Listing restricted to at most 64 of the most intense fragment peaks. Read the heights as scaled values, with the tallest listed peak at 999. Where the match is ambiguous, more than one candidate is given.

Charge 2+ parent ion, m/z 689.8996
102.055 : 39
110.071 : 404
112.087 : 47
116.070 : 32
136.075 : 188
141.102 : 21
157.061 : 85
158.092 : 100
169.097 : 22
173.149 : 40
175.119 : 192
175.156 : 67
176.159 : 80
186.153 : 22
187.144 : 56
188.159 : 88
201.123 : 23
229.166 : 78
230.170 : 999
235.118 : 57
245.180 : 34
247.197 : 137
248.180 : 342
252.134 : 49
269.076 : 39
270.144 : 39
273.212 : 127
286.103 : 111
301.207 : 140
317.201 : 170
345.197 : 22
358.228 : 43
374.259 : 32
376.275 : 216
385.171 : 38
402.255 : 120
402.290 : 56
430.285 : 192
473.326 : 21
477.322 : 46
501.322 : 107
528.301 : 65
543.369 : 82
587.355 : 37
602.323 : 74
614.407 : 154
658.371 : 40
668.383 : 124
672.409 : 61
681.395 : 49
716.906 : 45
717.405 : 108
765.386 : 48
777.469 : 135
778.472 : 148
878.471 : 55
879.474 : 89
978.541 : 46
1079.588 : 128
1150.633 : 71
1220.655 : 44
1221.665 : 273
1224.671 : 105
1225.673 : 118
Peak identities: [(175.119, "y1"), (602.323, "y6"), (765.386, "y7"), (878.471, "y8"), (301.207, "b1"), (402.255, "b2"), (501.322, "b3"), (614.407, "b4"), (777.469, "b5"), (158.092, "y1-NH3"), (273.212, "a1"), (374.259, "a2"), (473.326, "a3"), (252.134, "internal PAT-H2O"), (270.144, "internal PAT"), (112.087, "imm(R-NH3)"), (136.075, "imm(Y)"), (230.170, "tag ion")]
Rank 1: [TMT6plex]-ATVLYPATTGR
Est. probability: 99%
Mods: a TMT 6/10/11-plex tag on the N-terminus | Calculated mass: 1377.7819 Da | Explained intensity: 39% | Bonds covered: 6 of 10 | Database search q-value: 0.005 | Observed mass: 1377.785 Da | Residues whose order the peaks leave open: P6-G10

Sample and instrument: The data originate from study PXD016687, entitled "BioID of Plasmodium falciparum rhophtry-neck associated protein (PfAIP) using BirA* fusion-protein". The sample was sourced from Plasmodium falciparum. Conditions of this sample: material: schizont-infected erythrocytes; genotype: PfAIP-2xFKBP-GFP with mCherry-FRB-BirA* ligase; extract: streptavidin enrichment of biotinylated proteins; method: TMT labelling, nanoLC-MS/MS Q Exactive Plus, positive DDA; mixed samples: rapalog-treated and untreated. The proteins had been digested by trypsin.